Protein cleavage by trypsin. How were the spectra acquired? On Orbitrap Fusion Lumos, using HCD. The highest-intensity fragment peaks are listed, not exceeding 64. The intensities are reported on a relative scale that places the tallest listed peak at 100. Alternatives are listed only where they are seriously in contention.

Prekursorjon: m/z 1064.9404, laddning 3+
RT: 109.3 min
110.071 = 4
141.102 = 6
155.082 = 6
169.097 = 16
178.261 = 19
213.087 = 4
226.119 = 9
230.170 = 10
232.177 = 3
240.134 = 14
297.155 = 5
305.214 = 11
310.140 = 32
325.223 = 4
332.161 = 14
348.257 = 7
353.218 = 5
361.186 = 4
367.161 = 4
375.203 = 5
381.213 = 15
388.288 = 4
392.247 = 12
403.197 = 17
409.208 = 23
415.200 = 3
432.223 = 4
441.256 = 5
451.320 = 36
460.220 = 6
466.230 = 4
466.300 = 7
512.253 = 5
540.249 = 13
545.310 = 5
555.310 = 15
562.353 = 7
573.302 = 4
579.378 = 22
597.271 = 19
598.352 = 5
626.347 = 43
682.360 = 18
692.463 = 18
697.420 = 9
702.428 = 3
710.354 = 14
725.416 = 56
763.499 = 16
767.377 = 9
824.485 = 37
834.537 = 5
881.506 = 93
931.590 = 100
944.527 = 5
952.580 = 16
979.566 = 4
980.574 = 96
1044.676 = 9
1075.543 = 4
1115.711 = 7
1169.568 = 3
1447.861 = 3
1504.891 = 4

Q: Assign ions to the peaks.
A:
451.320  y1 +K[TMTpro]
579.378  y2 +Q
692.463  y3 +L
763.499  y4 +A
834.537  y5 +A
931.590  y6 +P
466.300  y6 2+
1044.676  y7 +I
1115.711  y8 +A
392.247  b1 +[TMTpro]-S
555.310  b2 +Y
626.347  b3 +A
725.416  b4 +V
824.485  b5 +V
881.506  b6 +G
980.574  b7 +V
562.353  y2-NH3
598.352  a3
697.420  a4
952.580  a7
141.102  int PA-CO
155.082  int GP
169.097  int PA
213.087  int PD
226.119  int GPA
240.134  int PAA
310.140  int PPD
332.161  int PAY
353.218  int VGVP
403.197  int PAYA
409.208  int VPPD
540.249  int PPDVM
597.271  int PPDVMG
305.214  cleaved tag

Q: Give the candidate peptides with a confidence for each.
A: [TMTpro]-SYAVVGVPPDVMGIGPAYAIPAALQK[TMTpro]
Posterior probability: 0.99

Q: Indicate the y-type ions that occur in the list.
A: y1, y2, y3, y4, y5, y6, y7 and y8.

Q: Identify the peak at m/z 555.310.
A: Peak m/z 555.310 -> b2: the first 2 residues (SY), charge 1+.

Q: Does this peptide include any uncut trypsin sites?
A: Missed sites: 0.